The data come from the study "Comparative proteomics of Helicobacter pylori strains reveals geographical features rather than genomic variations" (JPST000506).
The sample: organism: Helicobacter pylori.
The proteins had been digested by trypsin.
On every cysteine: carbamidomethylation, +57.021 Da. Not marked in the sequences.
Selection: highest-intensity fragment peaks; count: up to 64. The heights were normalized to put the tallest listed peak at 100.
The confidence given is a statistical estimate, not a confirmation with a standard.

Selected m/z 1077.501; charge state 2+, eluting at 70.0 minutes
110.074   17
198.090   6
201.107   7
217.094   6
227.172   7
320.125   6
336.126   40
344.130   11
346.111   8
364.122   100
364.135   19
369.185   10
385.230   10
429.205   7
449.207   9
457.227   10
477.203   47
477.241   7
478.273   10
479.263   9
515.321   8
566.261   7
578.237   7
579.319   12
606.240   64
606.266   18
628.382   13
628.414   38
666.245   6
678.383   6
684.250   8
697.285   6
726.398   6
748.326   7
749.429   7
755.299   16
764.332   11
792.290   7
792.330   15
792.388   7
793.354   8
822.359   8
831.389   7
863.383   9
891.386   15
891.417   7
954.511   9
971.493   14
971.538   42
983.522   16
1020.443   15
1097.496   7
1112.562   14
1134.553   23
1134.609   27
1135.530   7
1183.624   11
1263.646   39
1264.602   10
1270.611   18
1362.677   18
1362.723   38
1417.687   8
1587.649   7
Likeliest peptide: EN(-nh3)HLEWVEYPMDILLNR (confidence 0.20); alternatively EN(-nh3)HLEWVEYPMDILINR (confidence 0.20); alternatively another sequence or form (confidence 0.60)
Assigned peaks under the best match:
* 364.122 = b3
* 606.240 = b5
* 477.203 = b4
* 971.538 = y8
* 336.126 = a3
* 1263.646 = y10
* 1362.723 = y11
* 628.414 = y5
* 1134.609 = y9
* 110.074 = Imm-H
* 755.299 = b12-NH3^2
* 891.386 = b7
* 792.330 = b6
* 1020.443 = b8
* 344.130 = internal-PMD
* 764.332 = a6
* 954.511 = y8-NH3
* 515.321 = y4
* 346.111 = b3-H2O
* 697.285 = b11-H2O^2